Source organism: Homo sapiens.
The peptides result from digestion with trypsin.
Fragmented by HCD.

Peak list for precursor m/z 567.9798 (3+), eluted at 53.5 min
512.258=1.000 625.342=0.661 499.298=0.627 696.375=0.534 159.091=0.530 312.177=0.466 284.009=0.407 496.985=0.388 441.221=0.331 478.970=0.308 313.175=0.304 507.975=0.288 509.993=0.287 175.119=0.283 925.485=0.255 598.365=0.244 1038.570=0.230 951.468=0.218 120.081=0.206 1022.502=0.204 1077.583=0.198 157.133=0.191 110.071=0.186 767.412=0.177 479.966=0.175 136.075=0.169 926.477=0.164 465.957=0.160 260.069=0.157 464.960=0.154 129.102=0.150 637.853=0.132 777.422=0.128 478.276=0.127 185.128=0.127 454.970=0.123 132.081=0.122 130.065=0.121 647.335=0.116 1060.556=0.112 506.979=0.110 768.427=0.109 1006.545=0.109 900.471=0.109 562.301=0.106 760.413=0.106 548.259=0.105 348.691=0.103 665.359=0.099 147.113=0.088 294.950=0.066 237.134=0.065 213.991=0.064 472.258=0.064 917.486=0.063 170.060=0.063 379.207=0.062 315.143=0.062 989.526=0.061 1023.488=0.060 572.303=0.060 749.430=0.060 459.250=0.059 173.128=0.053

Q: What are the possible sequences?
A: {"WGALHVLGTAALAEHR": "confident"}

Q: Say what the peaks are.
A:
Imm-H	110.071
int AL-28	157.133
Imm-W	159.091
y1	175.119
int AL	185.128
int HV	237.134
y2	312.177
y5^2	313.175
b3	315.143
y6^2	348.691
int GALH	379.207
y3	441.221
b9-18^2	459.250
y4	512.258
precursor-17^3	562.301
y5	625.342
y12^2	637.853
y6	696.375
y7	767.412
y9	925.485
b10	1006.545
y10	1038.570
b11	1077.583